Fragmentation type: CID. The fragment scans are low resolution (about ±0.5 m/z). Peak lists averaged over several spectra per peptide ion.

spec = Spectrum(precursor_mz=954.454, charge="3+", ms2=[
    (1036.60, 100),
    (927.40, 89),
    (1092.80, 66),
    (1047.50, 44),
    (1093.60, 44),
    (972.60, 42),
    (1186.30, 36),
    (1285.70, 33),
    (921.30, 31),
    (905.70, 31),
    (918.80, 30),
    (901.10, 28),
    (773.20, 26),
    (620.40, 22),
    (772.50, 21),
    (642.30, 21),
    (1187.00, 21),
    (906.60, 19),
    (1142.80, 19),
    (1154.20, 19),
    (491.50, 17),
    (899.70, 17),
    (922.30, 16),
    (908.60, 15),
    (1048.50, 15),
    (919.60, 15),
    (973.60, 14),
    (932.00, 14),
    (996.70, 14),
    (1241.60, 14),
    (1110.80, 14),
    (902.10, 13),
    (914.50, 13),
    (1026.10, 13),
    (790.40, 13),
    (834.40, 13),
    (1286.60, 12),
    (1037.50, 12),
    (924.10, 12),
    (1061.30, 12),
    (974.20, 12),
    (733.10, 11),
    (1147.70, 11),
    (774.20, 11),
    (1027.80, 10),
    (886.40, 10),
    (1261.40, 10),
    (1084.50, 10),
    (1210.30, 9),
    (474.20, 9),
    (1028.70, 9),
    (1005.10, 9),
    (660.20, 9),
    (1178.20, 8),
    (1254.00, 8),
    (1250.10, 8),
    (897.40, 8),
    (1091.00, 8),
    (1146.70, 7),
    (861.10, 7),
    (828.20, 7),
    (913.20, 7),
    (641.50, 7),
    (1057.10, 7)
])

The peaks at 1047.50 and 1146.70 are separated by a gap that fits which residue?
The spacing of 99.20 matches valine (V), whose residue mass is 99.07.

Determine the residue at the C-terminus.
R (arginine).

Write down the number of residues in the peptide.
25 amino acid residues.

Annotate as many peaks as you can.
mz,ion
620.40,y5
1047.50,y9
1146.70,y10
924.10,y16^2+
972.60,y17^2+
1036.60,y18^2+
1142.80,y20^2+
1285.70,y23^2+
918.80,b8
491.50,y4 or b4
1186.30,y21^2+ or b21^2+
1048.50,y9 isotope

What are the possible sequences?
{"QYAQSVIKPGM[+15.9949]SM[+15.9949]M[+15.9949]DVVNTIENTTR": "99%"}

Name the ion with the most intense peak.
That peak, m/z 1036.60, is y18^2+: the last 18 residues (KPGMSMMDVVNTIENTTR), charge 2+.

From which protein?
Methionine aminopeptidase 2 (fma2, O60085), residues 129 to 153.

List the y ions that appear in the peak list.
y5, y9, y10, y16, y17, y18, y20 and y23.